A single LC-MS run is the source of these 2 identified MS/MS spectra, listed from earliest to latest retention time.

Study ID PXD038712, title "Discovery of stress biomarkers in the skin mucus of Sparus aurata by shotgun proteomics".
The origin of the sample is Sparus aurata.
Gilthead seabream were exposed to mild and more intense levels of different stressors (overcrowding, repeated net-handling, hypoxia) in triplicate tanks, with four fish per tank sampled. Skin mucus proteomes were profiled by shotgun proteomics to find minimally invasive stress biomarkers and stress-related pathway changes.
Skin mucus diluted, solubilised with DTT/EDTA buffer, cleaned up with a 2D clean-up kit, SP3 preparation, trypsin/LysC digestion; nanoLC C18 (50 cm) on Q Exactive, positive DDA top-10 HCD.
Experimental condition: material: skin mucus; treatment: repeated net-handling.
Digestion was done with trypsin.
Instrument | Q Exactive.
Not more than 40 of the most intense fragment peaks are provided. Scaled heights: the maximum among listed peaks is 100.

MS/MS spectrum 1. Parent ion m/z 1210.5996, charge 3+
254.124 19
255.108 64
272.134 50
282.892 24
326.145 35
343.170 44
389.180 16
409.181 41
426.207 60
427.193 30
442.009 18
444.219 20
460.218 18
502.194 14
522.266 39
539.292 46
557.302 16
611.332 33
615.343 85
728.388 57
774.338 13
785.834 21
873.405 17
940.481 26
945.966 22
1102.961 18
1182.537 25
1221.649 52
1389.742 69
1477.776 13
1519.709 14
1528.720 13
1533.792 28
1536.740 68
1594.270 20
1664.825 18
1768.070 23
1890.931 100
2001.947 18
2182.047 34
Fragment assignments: 615.343 (y6), 940.481 (y9), 1221.649 (y12), 611.332 (y12 2+), 1389.742 (y14), 1533.792 (y16), 1664.825 (y17), 1890.931 (y19), 945.966 (y19 2+), 2182.047 (y21), 1536.740 (y30 2+), 272.134 (b2), 343.170 (b3), 444.219 (b4), 557.302 (b5), 2001.947 (y20-NH3), 254.124 (b2-H2O), 255.108 (b2-NH3), 326.145 (b3-NH3), 426.207 (b4-H2O), 427.193 (b4-NH3), 539.292 (b5-H2O), 389.180 (internal-PQY), 460.218 (internal-PQYA), 502.194 (internal-PEMGS)
Assignment: N(+0.98)RATLPQYASSASVYQPEMGSPAPAITSHPGVTNK with an M+1 precursor (90%)
Molecular formula: C157H246N44O53S
Calculated monoisotopic mass: 3627.7628 Da
Intensity explained: 73%
Precursor neutral mass: 3628.777 Da (M+1 peak)

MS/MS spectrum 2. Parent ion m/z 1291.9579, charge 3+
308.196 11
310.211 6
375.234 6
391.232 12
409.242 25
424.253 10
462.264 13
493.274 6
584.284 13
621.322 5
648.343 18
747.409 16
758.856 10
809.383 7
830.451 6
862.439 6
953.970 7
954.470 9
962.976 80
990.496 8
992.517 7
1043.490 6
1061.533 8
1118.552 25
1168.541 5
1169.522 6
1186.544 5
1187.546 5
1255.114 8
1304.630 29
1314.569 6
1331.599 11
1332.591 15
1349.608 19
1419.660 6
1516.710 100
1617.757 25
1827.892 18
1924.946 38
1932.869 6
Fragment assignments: 375.234 (y3), 462.264 (y4), 648.343 (y5), 747.409 (y6), 862.439 (y7), 990.496 (y8), 1061.533 (y9), 1118.552 (y10), 1304.630 (y11), 1419.660 (y12), 1516.710 (y13), 758.856 (y13 2+), 1617.757 (y14), 809.383 (y14 2+), 1827.892 (y16), 1924.946 (y17), 962.976 (y17 2+), 1186.544 (b13), 1349.608 (b14), 953.970 (y17-H2O 2+), 954.470 (y17-NH3 2+), 1168.541 (b13-H2O), 1169.522 (b13-NH3), 1331.599 (b14-H2O), 1332.591 (b14-NH3), 308.196 (internal-PPL), 409.242 (internal-PPLT), 621.322 (internal-PPLTPD), 1187.546 (b13 isotope)
Assignment: SNGLGPVMSGNTAYP(+15.99)VINC(+57.02)PPLTPDWGAQDVWSSLR with an M+1 precursor (90%)
Molecular formula: C170H258N46O54S2
Calculated monoisotopic mass: 3871.8298 Da
Intensity explained: 86%
Precursor neutral mass: 3872.852 Da (M+1 peak)